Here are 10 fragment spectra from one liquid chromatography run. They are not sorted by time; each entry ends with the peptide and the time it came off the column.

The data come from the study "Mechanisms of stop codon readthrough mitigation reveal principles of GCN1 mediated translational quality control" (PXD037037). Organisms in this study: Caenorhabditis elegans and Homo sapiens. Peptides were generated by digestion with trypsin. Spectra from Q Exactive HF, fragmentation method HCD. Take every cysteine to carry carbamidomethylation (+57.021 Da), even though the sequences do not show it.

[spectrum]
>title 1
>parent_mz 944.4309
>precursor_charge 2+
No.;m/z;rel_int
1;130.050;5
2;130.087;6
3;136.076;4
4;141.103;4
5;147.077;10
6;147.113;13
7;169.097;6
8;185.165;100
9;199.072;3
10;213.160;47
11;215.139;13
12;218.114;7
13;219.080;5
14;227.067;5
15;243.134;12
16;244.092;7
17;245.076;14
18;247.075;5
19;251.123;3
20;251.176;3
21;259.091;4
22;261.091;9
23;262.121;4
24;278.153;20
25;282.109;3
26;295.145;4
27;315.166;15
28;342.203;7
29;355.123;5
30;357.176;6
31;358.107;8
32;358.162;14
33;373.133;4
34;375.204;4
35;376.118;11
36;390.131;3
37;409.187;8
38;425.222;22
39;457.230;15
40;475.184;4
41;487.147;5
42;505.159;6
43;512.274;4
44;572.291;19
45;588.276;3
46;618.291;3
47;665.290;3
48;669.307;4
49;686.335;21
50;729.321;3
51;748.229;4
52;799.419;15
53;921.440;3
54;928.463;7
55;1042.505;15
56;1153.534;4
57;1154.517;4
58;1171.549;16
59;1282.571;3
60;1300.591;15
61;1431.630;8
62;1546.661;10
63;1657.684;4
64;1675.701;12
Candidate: VIEDMEENELNFFMK - very high
Interpreted peaks: 147.113 is y1 +K, 278.153 is y2 +M, 425.222 is y3 +F, 572.291 is y4 +F, 686.335 is y5 +N, 799.419 is y6 +L, 928.463 is y7 +E, 1042.505 is y8 +N, 1171.549 is y9 +E, 1300.591 is y10 +E, 1431.630 is y11 +M, 1546.661 is y12 +D, 1675.701 is y13 +E, 213.160 is b2 +VI, 342.203 is b3 +E, 457.230 is b4 +D, 588.276 is b5 +M, 130.087 is y1-NH3, 669.307 is y5-NH3, 1153.534 is y9-H2O, 1154.517 is y9-NH3, 1282.571 is y10-H2O, 1657.684 is y13-H2O, 185.165 is a2, 215.139 is int(IE-CO), 219.080 is int(DM-CO), 227.067 is int(ED-H2O), 243.134 is int(IE), 244.092 is int(EN), 245.076 is int(ED), 247.075 is int(DM), 259.091 is int(EE), 261.091 is int(ME), 262.121 is int(NF), 295.145 is int(FF), 357.176 is int(NEL), 358.107 is int(EDM-H2O), 358.162 is int(IED), 375.204 is int(LNF), 376.118 is int(EDM), 390.131 is int(MEE), 409.187 is int(NFF), 505.159 is int(EDME)
Recorded at 141.9 min

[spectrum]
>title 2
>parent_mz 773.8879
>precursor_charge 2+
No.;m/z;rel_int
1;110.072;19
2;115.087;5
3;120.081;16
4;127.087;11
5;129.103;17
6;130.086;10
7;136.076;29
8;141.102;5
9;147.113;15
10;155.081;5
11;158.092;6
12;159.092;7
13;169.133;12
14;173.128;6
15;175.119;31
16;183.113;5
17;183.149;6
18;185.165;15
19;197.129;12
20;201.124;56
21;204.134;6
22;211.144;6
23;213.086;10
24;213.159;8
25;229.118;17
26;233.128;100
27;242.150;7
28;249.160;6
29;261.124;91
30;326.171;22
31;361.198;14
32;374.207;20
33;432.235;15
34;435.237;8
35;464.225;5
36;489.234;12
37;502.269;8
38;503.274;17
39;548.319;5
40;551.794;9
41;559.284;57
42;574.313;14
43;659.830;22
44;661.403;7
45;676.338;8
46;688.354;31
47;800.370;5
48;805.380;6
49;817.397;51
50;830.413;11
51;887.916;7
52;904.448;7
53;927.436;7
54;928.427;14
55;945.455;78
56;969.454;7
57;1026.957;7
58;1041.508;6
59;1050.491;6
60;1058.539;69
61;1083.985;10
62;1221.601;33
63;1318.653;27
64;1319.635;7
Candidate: DLPYLQENAAAWR - very high
Interpreted peaks: 175.119 is y1 +R, 361.198 is y2 +W, 432.235 is y3 +A, 503.274 is y4 +A, 574.313 is y5 +A, 688.354 is y6 +N, 817.397 is y7 +E, 945.455 is y8 +Q, 1058.539 is y9 +L, 1221.601 is y10 +Y, 1318.653 is y11 +P, 659.830 is y11^2, 229.118 is b2 +DL, 326.171 is b3 +P, 489.234 is b4 +Y, 158.092 is y1-NH3, 800.370 is y7-NH3, 927.436 is y8-H2O, 928.427 is y8-NH3, 464.225 is y8-H2O^2, 1041.508 is y9-NH3, 201.124 is a2, 183.149 is int(LP-CO), 211.144 is int(LP), 233.128 is int(PY-CO), 242.150 is int(LQ), 261.124 is int(PY), 374.207 is int(LPY), 502.269 is int(PYLQ), 136.076 is Imm-Y, 159.092 is Imm-W
Recorded at 129.7 min

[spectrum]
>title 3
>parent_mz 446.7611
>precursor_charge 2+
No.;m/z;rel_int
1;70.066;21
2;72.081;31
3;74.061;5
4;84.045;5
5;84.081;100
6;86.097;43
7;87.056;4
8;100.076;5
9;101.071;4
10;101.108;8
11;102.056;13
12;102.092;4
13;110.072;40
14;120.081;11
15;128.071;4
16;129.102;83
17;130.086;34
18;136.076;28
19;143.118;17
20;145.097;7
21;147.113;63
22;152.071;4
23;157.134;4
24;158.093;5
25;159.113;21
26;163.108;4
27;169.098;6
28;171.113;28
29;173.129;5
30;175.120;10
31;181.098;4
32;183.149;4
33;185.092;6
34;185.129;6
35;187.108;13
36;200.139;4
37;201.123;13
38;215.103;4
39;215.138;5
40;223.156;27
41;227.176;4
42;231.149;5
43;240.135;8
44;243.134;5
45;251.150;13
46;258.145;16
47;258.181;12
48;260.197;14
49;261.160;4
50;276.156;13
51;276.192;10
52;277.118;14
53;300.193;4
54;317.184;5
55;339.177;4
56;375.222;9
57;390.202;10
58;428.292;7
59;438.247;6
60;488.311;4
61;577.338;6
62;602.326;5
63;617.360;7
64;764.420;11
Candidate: KFEIVEK - very high
Interpreted peaks: 147.113 is y1 +K, 276.156 is y2 +E, 375.222 is y3 +V, 488.311 is y4 +I, 764.420 is y6 +FE, 617.360 is b5, 129.102 is y1-H2O, 130.086 is y1-NH3, 258.145 is y2-H2O, 101.108 is a1, 438.247 is p-NH3^2, 390.202 is int(FEI), 72.081 is Imm-V, 84.045 is Imm-E-H2O, 84.081 is Imm-K-NH3, 86.097 is Imm-L/I, 102.056 is Imm-E, 120.081 is Imm-F
Recorded at 39.0 min

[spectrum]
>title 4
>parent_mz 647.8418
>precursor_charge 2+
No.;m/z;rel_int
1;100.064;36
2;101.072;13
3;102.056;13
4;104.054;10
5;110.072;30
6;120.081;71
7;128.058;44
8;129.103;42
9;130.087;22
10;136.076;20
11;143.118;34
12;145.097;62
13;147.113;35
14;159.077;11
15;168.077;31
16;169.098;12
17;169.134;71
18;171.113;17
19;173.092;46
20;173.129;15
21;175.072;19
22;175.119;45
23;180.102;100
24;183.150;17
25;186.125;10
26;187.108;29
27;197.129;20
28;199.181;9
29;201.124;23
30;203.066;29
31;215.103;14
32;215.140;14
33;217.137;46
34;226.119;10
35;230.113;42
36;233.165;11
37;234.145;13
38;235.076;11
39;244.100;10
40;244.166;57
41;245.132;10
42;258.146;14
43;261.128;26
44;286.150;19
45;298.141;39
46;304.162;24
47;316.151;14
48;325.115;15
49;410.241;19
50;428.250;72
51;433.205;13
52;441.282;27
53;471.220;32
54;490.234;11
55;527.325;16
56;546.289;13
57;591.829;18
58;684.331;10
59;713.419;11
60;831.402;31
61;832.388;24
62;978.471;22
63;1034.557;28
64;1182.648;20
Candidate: IM(+15.99)SSFSVVPSPK - very high
Interpreted peaks: 147.113 is y1 +K, 244.166 is y2 +P, 428.250 is y4 +PS, 527.325 is y5 +V, 713.419 is y7 +SV, 1034.557 is y10 +SSF, 261.128 is b2 +IM(+15.99), 129.103 is y1-H2O, 130.087 is y1-NH3, 410.241 is y4-H2O, 197.129 is b2-CH4SO, 104.054 is Imm-M, 120.081 is Imm-F
Recorded at 105.7 min

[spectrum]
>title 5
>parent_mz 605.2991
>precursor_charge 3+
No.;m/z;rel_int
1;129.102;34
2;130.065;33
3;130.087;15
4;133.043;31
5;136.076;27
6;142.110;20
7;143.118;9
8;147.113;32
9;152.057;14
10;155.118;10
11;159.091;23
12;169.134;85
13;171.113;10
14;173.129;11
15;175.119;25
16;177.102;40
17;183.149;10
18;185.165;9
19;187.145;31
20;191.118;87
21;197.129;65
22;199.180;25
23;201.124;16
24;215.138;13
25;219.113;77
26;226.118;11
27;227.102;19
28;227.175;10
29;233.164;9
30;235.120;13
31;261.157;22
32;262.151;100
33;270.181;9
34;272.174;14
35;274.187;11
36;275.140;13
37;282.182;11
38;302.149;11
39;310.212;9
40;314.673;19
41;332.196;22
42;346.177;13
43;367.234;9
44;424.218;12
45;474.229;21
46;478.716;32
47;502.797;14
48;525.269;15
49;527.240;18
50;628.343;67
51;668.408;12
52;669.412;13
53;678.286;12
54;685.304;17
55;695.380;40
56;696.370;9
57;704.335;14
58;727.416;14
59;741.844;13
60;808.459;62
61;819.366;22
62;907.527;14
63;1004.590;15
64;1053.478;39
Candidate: AFLLGVCPHDMVPDSR - very high
Interpreted peaks: 175.119 is y1 +R, 262.151 is y2 +S, 474.229 is y4 +PD, 704.335 is y6 +MV, 819.366 is y7 +D, 478.716 is y8^2 +H, 1053.478 is y9 +P, 527.240 is y9^2, 685.304 is y12^2 +GVC, 741.844 is y13^2 +L, 219.113 is b2 +AF, 332.196 is b3 +L, 191.118 is a2, 270.181 is int(LGV), 133.043 is Imm-C(cam)
Probable second peptide in the scan: GFPVIGLTYNK, 2+, precursor 604.84. Ions: 147.113 is y1, 261.157 is y2, 302.149 is b3, 424.218 is y3, 525.269 is y4, 808.459 is y7, 907.527 is y8
Recorded at 127.3 min

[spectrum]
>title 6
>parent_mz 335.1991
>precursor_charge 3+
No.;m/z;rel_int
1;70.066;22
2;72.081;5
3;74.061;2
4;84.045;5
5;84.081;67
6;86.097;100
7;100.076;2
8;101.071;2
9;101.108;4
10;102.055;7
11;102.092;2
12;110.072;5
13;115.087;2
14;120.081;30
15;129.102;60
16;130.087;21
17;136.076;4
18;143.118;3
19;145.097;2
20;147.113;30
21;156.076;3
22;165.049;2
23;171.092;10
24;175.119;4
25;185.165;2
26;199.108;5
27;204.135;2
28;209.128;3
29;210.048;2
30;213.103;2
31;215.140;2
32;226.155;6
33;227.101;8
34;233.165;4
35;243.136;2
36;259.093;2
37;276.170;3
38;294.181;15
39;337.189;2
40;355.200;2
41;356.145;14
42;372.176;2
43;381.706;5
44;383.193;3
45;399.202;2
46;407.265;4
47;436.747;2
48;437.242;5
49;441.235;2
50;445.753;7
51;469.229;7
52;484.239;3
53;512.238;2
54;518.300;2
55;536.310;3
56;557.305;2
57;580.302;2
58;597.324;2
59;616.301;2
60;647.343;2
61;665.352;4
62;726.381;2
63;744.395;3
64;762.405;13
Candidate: IKPEELFK - very high
Interpreted peaks: 147.113 is y1 +K, 74.061 is y1^2, 294.181 is y2 +F, 407.265 is y3 +L, 204.135 is y3^2, 536.310 is y4 +E, 665.352 is y5 +E, 762.405 is y6 +P, 381.706 is y6^2, 445.753 is y7^2 +K, 597.324 is b5, 129.102 is y1-H2O, 130.087 is y1-NH3, 276.170 is y2-H2O, 518.300 is y4-H2O, 647.343 is y5-H2O, 744.395 is y6-H2O, 436.747 is y7-H2O^2, 437.242 is y7-NH3^2, 580.302 is b5-NH3, 199.108 is int(PE-CO), 215.140 is int(EL-CO), 226.155 is int(KP), 227.101 is int(PE), 243.136 is int(EL), 259.093 is int(EE), 337.189 is int(KPE-H2O), 355.200 is int(KPE), 356.145 is int(PEE), 372.176 is int(EEL), 469.229 is int(PEEL), 484.239 is int(KPEE), 616.301 is int(PEELF), 70.066 is Imm-P, 84.045 is Imm-E-H2O, 84.081 is Imm-K-NH3, 86.097 is Imm-L/I, 101.108 is Imm-K, 102.055 is Imm-E, 120.081 is Imm-F
Recorded at 72.6 min

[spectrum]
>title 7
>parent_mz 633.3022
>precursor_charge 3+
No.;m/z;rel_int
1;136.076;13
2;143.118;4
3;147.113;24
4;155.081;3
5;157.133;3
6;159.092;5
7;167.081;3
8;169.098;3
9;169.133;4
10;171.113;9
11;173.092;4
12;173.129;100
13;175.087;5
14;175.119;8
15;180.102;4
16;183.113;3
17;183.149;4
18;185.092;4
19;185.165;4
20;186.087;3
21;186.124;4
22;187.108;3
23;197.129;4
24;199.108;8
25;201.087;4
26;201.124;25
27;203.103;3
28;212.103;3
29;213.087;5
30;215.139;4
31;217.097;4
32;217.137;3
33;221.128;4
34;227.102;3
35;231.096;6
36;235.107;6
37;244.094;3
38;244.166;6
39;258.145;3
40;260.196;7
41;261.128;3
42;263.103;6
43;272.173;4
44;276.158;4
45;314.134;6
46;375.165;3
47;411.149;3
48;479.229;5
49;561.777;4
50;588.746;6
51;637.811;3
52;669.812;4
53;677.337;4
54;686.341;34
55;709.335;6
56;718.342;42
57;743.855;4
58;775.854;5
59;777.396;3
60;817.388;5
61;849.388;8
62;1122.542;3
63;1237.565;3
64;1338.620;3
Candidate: SIFDPTDEEARTEM(+15.99)LK - very high
Interpreted peaks: 147.113 is y1 +K, 260.196 is y2 +L, 1122.542 is y9, 561.777 is y9^2, 1237.565 is y10 +D, 1338.620 is y11 +T, 669.812 is y11^2, 718.342 is y12^2 +P, 775.854 is y13^2 +D, 849.388 is y14^2 +F, 201.124 is b2 +SI, 637.811 is y11-CH4SO^2, 686.341 is y12-CH4SO^2, 709.335 is y12-H2O^2, 743.855 is y13-CH4SO^2, 817.388 is y14-CH4SO^2, 183.113 is b2-H2O, 173.129 is a2, 171.113 is int(PT-CO), 173.092 is int(EA-CO), 185.092 is int(DP-CO), 199.108 is int(PT), 201.087 is int(EA), 203.103 is int(TE-CO), 213.087 is int(DP), 231.096 is int(TE), 235.107 is int(FD-CO), 261.128 is int(M(+15.99)L), 263.103 is int(FD), 314.134 is int(DPT)
Recorded at 94.2 min

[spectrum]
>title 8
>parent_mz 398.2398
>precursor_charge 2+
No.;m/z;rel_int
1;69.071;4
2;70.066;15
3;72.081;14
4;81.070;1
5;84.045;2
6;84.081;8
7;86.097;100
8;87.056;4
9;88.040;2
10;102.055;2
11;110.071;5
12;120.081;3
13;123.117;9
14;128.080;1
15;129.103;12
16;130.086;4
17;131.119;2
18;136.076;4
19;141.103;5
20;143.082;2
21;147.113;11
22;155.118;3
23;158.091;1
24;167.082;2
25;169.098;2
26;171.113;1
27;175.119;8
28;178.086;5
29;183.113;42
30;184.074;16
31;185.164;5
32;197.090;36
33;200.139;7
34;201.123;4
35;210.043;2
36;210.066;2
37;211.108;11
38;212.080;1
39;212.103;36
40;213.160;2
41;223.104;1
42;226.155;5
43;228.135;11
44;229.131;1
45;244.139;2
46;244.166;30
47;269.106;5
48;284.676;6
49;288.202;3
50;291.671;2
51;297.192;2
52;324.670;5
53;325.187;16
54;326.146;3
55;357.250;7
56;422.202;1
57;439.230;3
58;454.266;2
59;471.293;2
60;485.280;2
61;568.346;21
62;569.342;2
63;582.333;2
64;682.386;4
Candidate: INPNLPK - very high
Interpreted peaks: 147.113 is y1 +K, 244.166 is y2 +P, 357.250 is y3 +L, 471.293 is y4 +N, 568.346 is y5 +P, 284.676 is y5^2, 682.386 is y6 +N, 228.135 is b2 +IN, 325.187 is b3 +P, 439.230 is b4 +N, 129.103 is y1-H2O, 130.086 is y1-NH3, 226.155 is y2-H2O, 454.266 is y4-NH3, 211.108 is b2-NH3, 422.202 is b4-NH3, 200.139 is a2, 297.192 is a3, 212.103 is int(NP), 326.146 is int(NPN), 70.066 is Imm-P, 84.081 is Imm-K-NH3, 86.097 is Imm-L/I, 87.056 is Imm-N
Recorded at 43.7 min

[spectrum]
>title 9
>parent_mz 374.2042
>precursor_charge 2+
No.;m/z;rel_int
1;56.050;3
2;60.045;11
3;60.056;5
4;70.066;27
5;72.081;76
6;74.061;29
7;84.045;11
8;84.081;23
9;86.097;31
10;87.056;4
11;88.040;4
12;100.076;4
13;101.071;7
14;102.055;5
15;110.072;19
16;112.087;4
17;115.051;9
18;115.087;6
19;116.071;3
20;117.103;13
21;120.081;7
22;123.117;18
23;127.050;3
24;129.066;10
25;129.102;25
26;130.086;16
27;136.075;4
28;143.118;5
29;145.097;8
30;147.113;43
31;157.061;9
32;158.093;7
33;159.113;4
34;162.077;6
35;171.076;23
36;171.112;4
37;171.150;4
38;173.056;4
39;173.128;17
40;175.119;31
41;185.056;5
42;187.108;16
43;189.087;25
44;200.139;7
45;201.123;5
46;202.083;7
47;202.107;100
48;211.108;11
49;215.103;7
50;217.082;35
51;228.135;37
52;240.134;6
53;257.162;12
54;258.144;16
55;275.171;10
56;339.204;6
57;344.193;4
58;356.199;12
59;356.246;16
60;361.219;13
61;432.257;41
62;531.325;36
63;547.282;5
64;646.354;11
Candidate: TDVASVR - very high
Interpreted peaks: 175.119 is y1 +R, 361.219 is y3 +SV, 432.257 is y4 +A, 531.325 is y5 +V, 646.354 is y6 +D, 217.082 is b2 +TD, 158.093 is y1-NH3, 257.162 is y2-NH3, 344.193 is y3-NH3, 74.061 is a1, 189.087 is a2, 240.134 is int(VAS-H2O), 258.144 is int(VAS), 60.045 is Imm-S, 72.081 is Imm-V, 88.040 is Imm-D, 112.087 is Imm-R-NH3
Recorded at 20.0 min

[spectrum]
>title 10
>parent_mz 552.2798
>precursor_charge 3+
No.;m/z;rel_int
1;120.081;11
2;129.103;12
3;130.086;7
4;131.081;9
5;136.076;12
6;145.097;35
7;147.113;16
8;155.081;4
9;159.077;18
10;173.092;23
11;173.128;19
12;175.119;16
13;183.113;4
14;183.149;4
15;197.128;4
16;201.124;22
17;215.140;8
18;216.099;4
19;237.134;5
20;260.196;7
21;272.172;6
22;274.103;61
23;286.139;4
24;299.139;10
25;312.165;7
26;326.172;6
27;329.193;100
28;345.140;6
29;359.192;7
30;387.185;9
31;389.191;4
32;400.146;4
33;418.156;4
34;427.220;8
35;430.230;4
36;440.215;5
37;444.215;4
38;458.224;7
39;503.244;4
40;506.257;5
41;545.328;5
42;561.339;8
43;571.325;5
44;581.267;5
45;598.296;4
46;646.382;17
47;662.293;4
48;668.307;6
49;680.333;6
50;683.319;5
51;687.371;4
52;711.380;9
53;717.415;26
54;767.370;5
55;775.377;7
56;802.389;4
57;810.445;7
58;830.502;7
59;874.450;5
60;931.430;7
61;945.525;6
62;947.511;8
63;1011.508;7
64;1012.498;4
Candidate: LSDTNIHVLM(+15.99)ADPGR - very high
Interpreted peaks: 175.119 is y1 +R, 329.193 is y3 +PG, 662.293 is y6 +M(+15.99)AD, 775.377 is y7 +L, 874.450 is y8 +V, 1011.508 is y9 +H, 506.257 is y9^2, 201.124 is b2 +LS, 312.165 is y3-NH3, 598.296 is y6-CH4SO, 711.380 is y7-CH4SO, 810.445 is y8-CH4SO, 947.511 is y9-CH4SO, 183.113 is b2-H2O, 173.128 is a2, 418.156 is int(SDTN)
Recorded at 78.3 min